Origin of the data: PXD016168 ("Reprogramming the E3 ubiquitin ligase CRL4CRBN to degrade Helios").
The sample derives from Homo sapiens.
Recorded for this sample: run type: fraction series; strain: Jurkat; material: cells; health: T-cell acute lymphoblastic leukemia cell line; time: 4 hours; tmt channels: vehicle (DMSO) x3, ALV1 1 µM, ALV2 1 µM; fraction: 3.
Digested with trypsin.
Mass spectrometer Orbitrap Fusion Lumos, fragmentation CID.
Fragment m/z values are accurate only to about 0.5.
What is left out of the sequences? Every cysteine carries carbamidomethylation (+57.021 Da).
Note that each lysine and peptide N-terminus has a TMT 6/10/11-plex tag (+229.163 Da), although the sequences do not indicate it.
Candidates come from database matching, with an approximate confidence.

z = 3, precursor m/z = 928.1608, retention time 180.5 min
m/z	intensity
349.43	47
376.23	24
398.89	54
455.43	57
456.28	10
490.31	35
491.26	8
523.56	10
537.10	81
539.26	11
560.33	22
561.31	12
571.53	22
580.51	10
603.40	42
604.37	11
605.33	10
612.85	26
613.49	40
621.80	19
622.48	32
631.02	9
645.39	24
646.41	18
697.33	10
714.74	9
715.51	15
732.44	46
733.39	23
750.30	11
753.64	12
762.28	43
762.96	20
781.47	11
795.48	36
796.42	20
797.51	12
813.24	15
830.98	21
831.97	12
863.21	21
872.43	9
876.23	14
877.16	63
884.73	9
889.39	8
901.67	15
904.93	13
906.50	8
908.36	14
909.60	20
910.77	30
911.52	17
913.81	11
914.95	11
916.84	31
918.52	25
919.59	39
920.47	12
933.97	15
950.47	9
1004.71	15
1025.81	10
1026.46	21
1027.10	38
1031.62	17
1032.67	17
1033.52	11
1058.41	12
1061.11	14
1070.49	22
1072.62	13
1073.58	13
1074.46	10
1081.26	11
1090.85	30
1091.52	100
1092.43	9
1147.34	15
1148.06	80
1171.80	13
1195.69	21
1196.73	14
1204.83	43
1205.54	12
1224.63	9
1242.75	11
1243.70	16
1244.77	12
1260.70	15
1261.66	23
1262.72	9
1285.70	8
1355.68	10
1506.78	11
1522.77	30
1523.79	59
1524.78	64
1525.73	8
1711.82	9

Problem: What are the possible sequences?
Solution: GSSVHVLYSTPACYLWELNK - 99%

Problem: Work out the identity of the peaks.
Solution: 537.10 = b8^2 | 455.43 = b7^2 | 398.89 = b6^2 | 349.43 = b5^2 | 732.44 = y4 | 762.28 = y10^2 | 603.40 = y3 | 490.31 = y2 | 1522.77 = y10 | 1090.85 = b17^2 | 918.52 = y5 | 376.23 = y1 | 733.39 = y4 M+1 | 560.33 = b4 | 909.60 = b7 | 621.80 = b10-H2O^2 | 1031.62 = y6 | 1260.70 = b10 | 1147.34 = b18^2 | 1072.62 = b8 | 604.37 = y3 M+1 | 697.33 = b5 | 580.51 = b9^2 | 631.02 = b10^2 | 491.26 = y2 M+1

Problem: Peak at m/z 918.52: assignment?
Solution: The ion at m/z 918.52 is y5, corresponding to the last 5 residues (WELNK), charge 1+.